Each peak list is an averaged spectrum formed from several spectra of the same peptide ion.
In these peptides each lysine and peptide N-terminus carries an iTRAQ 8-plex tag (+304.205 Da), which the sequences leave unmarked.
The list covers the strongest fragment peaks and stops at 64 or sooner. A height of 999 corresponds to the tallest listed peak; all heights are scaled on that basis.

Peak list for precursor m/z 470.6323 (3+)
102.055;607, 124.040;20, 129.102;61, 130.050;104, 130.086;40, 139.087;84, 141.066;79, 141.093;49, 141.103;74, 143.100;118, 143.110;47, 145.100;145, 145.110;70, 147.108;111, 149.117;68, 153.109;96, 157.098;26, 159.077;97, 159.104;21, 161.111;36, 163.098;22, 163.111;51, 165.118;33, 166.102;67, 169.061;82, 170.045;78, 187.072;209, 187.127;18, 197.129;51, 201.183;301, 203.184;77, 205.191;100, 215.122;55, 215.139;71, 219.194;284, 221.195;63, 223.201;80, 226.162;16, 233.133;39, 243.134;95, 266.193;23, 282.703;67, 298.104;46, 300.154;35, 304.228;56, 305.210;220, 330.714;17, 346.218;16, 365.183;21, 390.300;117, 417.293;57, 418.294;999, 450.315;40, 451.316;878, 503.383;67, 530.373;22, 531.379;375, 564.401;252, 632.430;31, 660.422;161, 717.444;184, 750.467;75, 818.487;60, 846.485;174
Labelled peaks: 451.32 -> y1 +K, 226.16 -> y1++, 564.40 -> y2 +L, 282.70 -> y2++, 750.47 -> y4 +GE, 418.29 -> b1 +L, 531.38 -> b2 +L, 660.42 -> b3 +E, 717.44 -> b4 +G, 846.49 -> b5 +E, 390.30 -> a1, 503.38 -> a2, 632.43 -> a3, 818.49 -> a5, 159.08 -> int EG-CO, 169.06 -> int EG-H2O, 187.07 -> int EG, 215.14 -> int LE-CO, 243.13 -> int LE, 300.15 -> int LEG, 102.06 -> imm(E), 305.21 -> whole tag
Interpretation: LLEGELK (confident, 99%)
PTMs: only the fixed ones; Molecular formula: C50[13C]14H112N14[15N]2O18; Backbone bonds with an ion: 6 of 6; Source protein: Aldehyde dehydrogenase B (aldB, P37685); Location: 380-386; Protein's organism: Escherichia coli; Order taken from the database: none

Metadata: Sample species: Escherichia coli. Acquired with HCD fragmentation.